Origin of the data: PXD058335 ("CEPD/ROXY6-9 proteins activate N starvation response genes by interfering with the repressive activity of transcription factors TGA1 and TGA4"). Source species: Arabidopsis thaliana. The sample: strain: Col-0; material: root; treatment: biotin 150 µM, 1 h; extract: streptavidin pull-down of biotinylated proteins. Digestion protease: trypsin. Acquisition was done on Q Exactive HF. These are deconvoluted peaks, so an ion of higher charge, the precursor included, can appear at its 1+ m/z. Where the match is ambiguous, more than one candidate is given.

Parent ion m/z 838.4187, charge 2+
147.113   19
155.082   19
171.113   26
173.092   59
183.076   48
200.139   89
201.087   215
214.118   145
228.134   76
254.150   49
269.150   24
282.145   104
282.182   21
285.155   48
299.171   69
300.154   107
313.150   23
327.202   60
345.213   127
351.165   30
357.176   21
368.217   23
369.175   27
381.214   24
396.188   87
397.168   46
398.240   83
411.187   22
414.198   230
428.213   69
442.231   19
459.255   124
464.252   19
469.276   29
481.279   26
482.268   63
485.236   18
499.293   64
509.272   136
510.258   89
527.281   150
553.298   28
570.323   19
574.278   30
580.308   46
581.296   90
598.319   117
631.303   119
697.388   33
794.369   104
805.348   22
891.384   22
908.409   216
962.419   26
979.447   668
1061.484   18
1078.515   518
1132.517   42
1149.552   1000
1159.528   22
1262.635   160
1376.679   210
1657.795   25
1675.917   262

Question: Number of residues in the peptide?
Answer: It has 16 residues.

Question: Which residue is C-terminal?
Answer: Lysine (K).

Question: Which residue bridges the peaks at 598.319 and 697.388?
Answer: The gap comes to 99.069. The residue that fits is valine (V), residue mass 99.068.

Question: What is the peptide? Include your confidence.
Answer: EAVNIAVANYGDNPTK (99%)

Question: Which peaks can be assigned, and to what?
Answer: y1 147.11 | int AV 171.11 | a2 173.09 | b2-H2O 183.08 | int NI-CO 200.14 | b2 201.09 | int VN 214.12 | int NI 228.13 | b3-H2O 282.15 | int AVN 285.16 | int NIA 299.17 | b3 300.15 | int NPT 313.15 | y3-H2O 327.20 | y3 345.21 | b4-H2O 396.19 | b4-NH3 397.17 | int AVNI 398.24 | b4 414.20 | y4-NH3 442.23 | y4 459.26 | b5-H2O 509.27 | b5-NH3 510.26 | b5 527.28 | a6 570.32 | y5 574.28 | b6-H2O 580.31 | b6-NH3 581.30 | b6 598.32 | y6 631.30 | b7 697.39 | y7 794.37 | y8-NH3 891.38 | y8 908.41 | y9-NH3 962.42 | y9 979.45 | y10-NH3 1061.48 | y10 1078.52 | y11-NH3 1132.52 | y11 1149.55 | y12 1262.64 | y13 1376.68

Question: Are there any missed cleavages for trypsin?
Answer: No, none.